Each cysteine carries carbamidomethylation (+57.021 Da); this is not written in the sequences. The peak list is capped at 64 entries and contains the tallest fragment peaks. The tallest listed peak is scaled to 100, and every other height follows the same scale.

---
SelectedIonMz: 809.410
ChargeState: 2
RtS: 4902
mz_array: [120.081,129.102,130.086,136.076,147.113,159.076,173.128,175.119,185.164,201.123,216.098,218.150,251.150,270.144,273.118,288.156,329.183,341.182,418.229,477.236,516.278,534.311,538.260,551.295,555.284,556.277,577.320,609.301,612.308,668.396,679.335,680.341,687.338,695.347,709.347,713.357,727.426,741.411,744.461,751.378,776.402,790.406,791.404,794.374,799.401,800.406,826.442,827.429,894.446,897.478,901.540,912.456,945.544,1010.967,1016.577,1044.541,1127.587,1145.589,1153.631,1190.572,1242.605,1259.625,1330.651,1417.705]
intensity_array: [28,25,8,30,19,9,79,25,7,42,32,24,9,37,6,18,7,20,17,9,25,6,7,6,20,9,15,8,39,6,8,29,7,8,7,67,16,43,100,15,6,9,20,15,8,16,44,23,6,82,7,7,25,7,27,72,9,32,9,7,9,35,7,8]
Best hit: SLSANTFAITGHAEAK (confidence 0.99)
Mods: none | Molecular formula: C70H112N20O24 | Backbone bonds with an ion: 13 of 15 | Source protein: Transcription factor BTF3 homolog 4 (BTF3L4, Q96K17) | Residues: 77-92 | Species: Homo sapiens | Measured neutral mass: 1616.805 Da
Ion assignments:
Imm-F 120.081
y1-H2O 129.102
y1-NH3 130.086
y1 147.113
internal SA 159.076
a2 173.128
b2 201.123
internal NT 216.098
y2 218.150
b3-H2O 270.144
internal SAN 273.118
b3 288.156
y3-H2O 329.183
b4-H2O 341.182
y4 418.229
y5-NH3 538.260
y5 555.284
b6-H2O 556.277
y6 612.308
y7-H2O 695.347
y14++ 709.347
y7 713.357
parent-H2O++ 800.406
y8 826.442
y9 897.478
y10 1044.541
y11-H2O 1127.587
y11 1145.589
y12-NH3 1242.605
y12 1259.625
y14 1417.705

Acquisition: Species of origin: Homo sapiens. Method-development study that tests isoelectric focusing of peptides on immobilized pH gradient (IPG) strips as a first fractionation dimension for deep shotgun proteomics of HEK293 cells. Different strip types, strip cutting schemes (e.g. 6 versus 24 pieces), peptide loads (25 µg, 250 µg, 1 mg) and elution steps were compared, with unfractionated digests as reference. Experimental condition: run type: fraction series; strain: HEK293; material: cells; dose: 250 µg peptide; fraction: 06. Precursor fragmentation: HCD.